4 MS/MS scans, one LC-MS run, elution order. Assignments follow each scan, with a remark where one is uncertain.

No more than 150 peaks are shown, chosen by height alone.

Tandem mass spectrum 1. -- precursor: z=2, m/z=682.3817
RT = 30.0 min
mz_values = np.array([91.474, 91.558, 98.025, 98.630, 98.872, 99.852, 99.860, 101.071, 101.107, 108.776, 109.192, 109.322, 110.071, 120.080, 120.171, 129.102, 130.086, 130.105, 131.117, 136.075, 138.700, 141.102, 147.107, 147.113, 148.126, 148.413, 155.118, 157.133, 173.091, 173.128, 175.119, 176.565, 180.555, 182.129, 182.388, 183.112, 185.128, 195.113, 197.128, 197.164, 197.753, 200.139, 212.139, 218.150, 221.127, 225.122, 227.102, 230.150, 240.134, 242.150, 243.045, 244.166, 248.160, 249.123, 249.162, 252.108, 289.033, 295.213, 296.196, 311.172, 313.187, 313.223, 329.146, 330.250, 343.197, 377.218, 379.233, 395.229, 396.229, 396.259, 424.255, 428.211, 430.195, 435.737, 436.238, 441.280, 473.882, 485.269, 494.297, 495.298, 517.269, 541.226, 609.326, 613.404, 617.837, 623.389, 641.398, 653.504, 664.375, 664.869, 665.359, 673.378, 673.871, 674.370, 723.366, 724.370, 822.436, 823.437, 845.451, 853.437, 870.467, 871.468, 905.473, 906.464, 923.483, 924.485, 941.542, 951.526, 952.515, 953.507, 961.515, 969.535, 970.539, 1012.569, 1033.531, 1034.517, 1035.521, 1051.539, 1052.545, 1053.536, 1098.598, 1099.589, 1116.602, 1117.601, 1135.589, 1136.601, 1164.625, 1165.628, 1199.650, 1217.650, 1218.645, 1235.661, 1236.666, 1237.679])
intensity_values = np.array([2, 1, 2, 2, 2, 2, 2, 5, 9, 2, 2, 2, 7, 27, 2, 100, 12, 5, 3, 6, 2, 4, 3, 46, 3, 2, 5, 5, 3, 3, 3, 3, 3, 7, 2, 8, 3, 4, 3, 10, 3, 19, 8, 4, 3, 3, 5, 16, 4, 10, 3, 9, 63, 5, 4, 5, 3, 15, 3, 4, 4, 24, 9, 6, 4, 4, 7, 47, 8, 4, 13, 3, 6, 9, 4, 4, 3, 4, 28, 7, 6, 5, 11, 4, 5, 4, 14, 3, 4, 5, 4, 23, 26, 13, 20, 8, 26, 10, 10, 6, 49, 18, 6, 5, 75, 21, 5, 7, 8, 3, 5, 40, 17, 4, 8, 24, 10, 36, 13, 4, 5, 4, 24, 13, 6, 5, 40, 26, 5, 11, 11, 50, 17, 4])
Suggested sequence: KALQTVNDVFTK (prob. 99%)
Modified residues: none
Theoretical neutral mass: 1362.7507 Da
Residues the ladder does not order: none
Labelled peaks:
101.071  imm. Q
101.107  a1
120.080  imm. F
129.102  y1-H2O
130.086  y1-NH3
130.105  y1-H2O isotope
147.113  y1
157.133  int. AL-CO
182.129  b2-H2O
183.112  b2-NH3
185.128  int. AL
200.139  b2
221.127  int. FT-CO
230.150  y2-H2O
242.150  int. LQ
248.160  y2
249.123  int. FT
249.162  y2 isotope
295.213  b3-H2O
296.196  b3-NH3
313.187  int. ALQ
313.223  b3
329.146  int. VND
343.197  int. LQT
377.218  y3-H2O
395.229  y3
396.229  y3 isotope
424.255  b4-NH3
428.211  int. VNDV
430.195  int. TVND
435.737  b8^2
436.238  b8^2 isotope
441.280  b4
485.269  b9^2
494.297  y4
495.298  y4 isotope
517.269  y9-H2O^2
609.326  y5
613.404  a6
623.389  b6-H2O
641.398  b6
673.378  prec-H2O^2
673.871  prec-NH3^2
674.370  prec-NH3^2 isotope
723.366  y6
724.370  y6 isotope
822.436  y7
823.437  y7 isotope
853.437  b8-NH3
870.467  b8
871.468  b8 isotope
905.473  y8-H2O
906.464  y8-NH3
923.483  y8
924.485  y8 isotope
941.542  a9
951.526  b9-H2O
952.515  b9-NH3
969.535  b9
970.539  b9 isotope
1033.531  y9-H2O
1034.517  y9-NH3
1035.521  y9-NH3 isotope
1051.539  y9
1052.545  y9 isotope
1098.598  b10-H2O
1116.602  b10
1117.601  b10 isotope
1164.625  y10
1165.628  y10 isotope
1199.650  b11-H2O
1217.650  b11
1218.645  y11-NH3
1235.661  y11
1236.666  y11 isotope
1237.679  y11 2nd isotope

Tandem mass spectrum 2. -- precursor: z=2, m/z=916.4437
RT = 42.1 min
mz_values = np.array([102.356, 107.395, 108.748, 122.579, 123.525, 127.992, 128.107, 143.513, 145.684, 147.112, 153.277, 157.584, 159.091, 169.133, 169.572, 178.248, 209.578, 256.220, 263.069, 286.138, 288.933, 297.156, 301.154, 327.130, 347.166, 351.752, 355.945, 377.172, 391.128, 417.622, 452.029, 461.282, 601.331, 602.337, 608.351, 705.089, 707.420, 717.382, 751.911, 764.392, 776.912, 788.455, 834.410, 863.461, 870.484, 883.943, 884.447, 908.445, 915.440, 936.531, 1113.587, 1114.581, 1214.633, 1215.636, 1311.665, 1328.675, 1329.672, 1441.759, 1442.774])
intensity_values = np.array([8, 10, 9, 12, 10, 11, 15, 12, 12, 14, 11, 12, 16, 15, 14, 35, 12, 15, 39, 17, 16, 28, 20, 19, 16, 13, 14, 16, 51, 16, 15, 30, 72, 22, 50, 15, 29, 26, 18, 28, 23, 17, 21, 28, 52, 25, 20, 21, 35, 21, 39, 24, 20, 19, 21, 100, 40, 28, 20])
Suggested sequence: DM(+15.99)QLNTGWYVFGTKR (prob. 99%)
Modified residues: oxidation on M2
Theoretical neutral mass: 1830.8723 Da
Residues the ladder does not order: D1-M2, G7-W8, G12-R15
Labelled peaks:
159.091  imm. W
263.069  b2
327.130  b3-CH4SO
391.128  b3
461.282  y4
608.351  y5
707.420  y6
870.484  y7
884.447  prec-CH4SO^2
1113.587  y9
1214.633  y10
1215.636  y10 isotope
1328.675  y11
1329.672  y11 isotope
1441.759  y12
1442.774  y12 isotope

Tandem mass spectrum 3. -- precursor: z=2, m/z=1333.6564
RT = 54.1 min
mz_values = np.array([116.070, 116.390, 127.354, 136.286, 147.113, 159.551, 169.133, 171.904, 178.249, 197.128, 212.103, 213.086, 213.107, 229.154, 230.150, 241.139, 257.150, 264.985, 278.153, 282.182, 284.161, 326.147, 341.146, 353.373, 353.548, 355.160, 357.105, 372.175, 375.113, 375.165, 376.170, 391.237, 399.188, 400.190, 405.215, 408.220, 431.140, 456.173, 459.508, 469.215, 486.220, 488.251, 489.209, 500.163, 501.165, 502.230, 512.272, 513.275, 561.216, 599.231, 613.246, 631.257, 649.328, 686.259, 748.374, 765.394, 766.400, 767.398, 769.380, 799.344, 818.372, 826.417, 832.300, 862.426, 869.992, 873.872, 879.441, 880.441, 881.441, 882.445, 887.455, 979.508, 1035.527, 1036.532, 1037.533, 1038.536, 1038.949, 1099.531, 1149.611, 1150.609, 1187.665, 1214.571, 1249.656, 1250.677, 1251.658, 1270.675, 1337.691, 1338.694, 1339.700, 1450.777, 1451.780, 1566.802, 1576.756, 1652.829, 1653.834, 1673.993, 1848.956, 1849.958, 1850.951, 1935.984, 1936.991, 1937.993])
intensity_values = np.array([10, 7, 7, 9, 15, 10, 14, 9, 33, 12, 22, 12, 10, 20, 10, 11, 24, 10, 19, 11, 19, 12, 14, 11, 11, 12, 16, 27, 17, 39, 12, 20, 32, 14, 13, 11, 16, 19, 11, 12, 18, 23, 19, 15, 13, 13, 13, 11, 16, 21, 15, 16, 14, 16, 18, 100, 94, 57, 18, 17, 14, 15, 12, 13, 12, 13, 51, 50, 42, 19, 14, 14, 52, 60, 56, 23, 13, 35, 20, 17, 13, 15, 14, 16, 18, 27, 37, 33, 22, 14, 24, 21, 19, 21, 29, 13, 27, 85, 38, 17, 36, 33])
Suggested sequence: IENDGSVTPVSDISNLGVNP(+15.99)SYLMK at M+1 (prob. 45%) or IENDGSVTPVSDISNLGVNPSYLM(+15.99)K at M+1 (prob. 10%)
Positional isomers that this scan does not fully resolve.
Labelled peaks (best match):
147.113  y1
278.153  y2
391.237  y3
599.231  b6-NH3
799.344  b8-NH3
1099.531  b11
1214.571  b12
1251.658  y11
1451.780  y13
1566.802  y14
1653.834  y15
1849.958  y17
1850.951  y17 isotope

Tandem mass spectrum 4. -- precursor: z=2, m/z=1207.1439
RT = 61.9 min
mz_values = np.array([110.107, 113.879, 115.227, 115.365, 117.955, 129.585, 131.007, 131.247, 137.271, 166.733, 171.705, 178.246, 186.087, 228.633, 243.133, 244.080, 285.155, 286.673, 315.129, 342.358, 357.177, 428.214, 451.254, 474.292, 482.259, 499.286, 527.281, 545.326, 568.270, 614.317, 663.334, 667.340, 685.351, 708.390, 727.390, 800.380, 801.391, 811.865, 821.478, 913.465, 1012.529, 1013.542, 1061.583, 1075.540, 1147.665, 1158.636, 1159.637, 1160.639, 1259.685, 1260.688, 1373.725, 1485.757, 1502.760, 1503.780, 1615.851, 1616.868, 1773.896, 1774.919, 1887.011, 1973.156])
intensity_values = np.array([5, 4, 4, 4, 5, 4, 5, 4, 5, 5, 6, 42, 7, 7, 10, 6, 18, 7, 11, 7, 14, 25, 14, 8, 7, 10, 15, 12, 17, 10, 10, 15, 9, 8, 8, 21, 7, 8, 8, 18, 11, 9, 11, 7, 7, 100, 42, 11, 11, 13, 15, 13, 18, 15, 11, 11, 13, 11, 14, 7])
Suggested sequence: IENAVLSALENTPPE(+14.02)LYADIVK (prob. 85%)
Modified residues: methylation on E15
Theoretical neutral mass: 2412.2788 Da
Residues the ladder does not order: I1-E2, L6-S7, P14-E15, D19-K22
Labelled peaks:
186.087  int. NA
243.133  b2
285.155  int. NAV
315.129  int. ENA
357.177  b3
428.214  b4
451.254  int. PPE(+14.02)L
474.292  y4
499.286  a5
527.281  b5
545.326  y5
614.317  int. PPE(+14.02)LY
685.351  int. PPE(+14.02)LYA
708.390  y6
727.390  b7
821.478  y7
1061.583  y9
1158.636  y10
1159.637  y10 isotope
1160.639  y10 2nd isotope
1259.685  y11
1260.688  y11 isotope
1373.725  y12
1485.757  y13-NH3
1502.760  y13
1615.851  y14
1887.011  y17

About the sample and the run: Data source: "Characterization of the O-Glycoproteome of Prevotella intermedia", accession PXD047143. This sample is of Prevotella intermedia ATCC 25611 = DSM 20706 origin. Experimental condition: strain: ATCC 25611. The enzyme used for digestion was trypsin. What were the spectra measured on? Orbitrap Fusion Lumos.